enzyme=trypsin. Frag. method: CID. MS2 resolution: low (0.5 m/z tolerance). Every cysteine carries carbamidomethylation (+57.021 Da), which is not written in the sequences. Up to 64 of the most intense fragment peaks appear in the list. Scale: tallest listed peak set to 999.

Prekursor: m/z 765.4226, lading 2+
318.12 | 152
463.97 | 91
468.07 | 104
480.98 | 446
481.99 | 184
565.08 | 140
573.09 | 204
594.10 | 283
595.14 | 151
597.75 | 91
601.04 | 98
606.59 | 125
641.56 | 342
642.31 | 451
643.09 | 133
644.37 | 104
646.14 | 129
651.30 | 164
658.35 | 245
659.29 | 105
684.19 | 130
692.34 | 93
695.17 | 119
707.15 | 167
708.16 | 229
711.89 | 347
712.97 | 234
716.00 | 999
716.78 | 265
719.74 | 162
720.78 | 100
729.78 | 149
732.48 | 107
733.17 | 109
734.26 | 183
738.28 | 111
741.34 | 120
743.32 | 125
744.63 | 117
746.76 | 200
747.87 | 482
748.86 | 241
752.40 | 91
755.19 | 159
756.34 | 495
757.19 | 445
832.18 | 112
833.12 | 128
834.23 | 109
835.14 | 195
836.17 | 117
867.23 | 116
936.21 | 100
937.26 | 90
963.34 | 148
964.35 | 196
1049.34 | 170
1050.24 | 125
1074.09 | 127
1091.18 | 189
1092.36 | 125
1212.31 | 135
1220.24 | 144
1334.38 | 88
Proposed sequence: VPLEQQQLLYNGK - 99%
Modified residues: none; Elemental formula: C69H112N18O21; Calculated mass: 1528.8249 Da; Intensity explained: 31%; Measured neutral mass: 1528.831 Da
Fragment annotation:
318.12 | 152 = none
463.97 | 91 = y4-NH3
468.07 | 104 = none
480.98 | 446 = y4
481.99 | 184 = y4 13C
565.08 | 140 = none
573.09 | 204 = none
594.10 | 283 = y5
595.14 | 151 = none
597.75 | 91 = none
601.04 | 98 = none
606.59 | 125 = none
641.56 | 342 = none
642.31 | 451 = none
643.09 | 133 = none
644.37 | 104 = none
646.14 | 129 = none
651.30 | 164 = none
658.35 | 245 = none
659.29 | 105 = none
684.19 | 130 = none
692.34 | 93 = none
695.17 | 119 = b6
707.15 | 167 = y6
708.16 | 229 = none
711.89 | 347 = none
712.97 | 234 = none
716.00 | 999 = y12 2+
716.78 | 265 = none
719.74 | 162 = none
720.78 | 100 = none
729.78 | 149 = none
732.48 | 107 = none
733.17 | 109 = none
734.26 | 183 = none
738.28 | 111 = none
741.34 | 120 = none
743.32 | 125 = none
744.63 | 117 = none
746.76 | 200 = none
747.87 | 482 = none
748.86 | 241 = none
752.40 | 91 = none
755.19 | 159 = none
756.34 | 495 = prec-H2O 2+
757.19 | 445 = none
832.18 | 112 = none
833.12 | 128 = none
834.23 | 109 = none
835.14 | 195 = y7
836.17 | 117 = y7 13C
867.23 | 116 = none
936.21 | 100 = b8
937.26 | 90 = none
963.34 | 148 = y8
964.35 | 196 = none
1049.34 | 170 = b9
1050.24 | 125 = b9 13C
1074.09 | 127 = none
1091.18 | 189 = none
1092.36 | 125 = none
1212.31 | 135 = b10
1220.24 | 144 = none
1334.38 | 88 = none